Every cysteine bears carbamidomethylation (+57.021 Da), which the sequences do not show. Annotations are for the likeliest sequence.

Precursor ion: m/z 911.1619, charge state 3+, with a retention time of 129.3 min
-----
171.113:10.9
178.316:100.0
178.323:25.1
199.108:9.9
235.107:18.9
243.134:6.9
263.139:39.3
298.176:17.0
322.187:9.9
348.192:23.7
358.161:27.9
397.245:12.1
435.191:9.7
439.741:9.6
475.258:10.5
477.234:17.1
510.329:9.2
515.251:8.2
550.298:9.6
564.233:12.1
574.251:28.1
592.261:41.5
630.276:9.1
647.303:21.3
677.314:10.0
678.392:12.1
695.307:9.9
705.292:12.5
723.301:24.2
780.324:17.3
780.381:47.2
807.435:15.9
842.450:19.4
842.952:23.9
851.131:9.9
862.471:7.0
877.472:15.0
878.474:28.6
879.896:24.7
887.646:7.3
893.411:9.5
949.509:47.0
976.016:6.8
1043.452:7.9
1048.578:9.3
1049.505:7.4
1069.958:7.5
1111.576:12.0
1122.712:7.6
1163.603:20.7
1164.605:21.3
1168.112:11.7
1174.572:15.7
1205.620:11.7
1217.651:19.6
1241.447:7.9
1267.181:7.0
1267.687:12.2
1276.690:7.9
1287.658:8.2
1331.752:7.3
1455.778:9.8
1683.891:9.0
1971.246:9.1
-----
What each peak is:
y2 +RF 322.187
y4 +ID 550.298
y5 +K 678.392
y6 +E 807.435
y7 +A 878.474
y7^2 439.741
y8 +A 949.509
y8^2 475.258
y9 +V 1048.578
y10 +D 1163.603
y11 +L 1276.690
y19^2 1111.576
y20^2 +L 1168.112
y21^2 +V 1217.651
y22^2 +V 1267.181
y23^3 +P 877.472
b2 +TP 199.108
b3 +V 298.176
b4 +V 397.245
b5 +L 510.329
b13 1455.778
b15 +LD 1683.891
b15^2 842.450
a2 171.113
int ELD 358.161
int LDFT 477.234
b15^2 isotope 842.952
y10 isotope 1164.605
y22^2 isotope 1267.687
Best candidate: TPVVLPRSLDFTELDVAAEKIDRF
Estimated confidence: confident, 99%
Calculated monoisotopic mass: 2730.4592 Da | Error: +1.7 ppm | Share of listed intensity explained: 42% | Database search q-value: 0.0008 | Protein: Angiotensinogen (AGT, P01019) | Residues: 222-245 | Residues whose order the peaks leave open: P6-E13, I21-D22, R23-F24

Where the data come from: The sample derives from Homo sapiens. Sample conditions: method: Orbitrap Fusion Lumos, chymotrypsin digest, EThcD. The proteins were cleaved with chymotrypsin. Tandem mass spectra were obtained by HCD.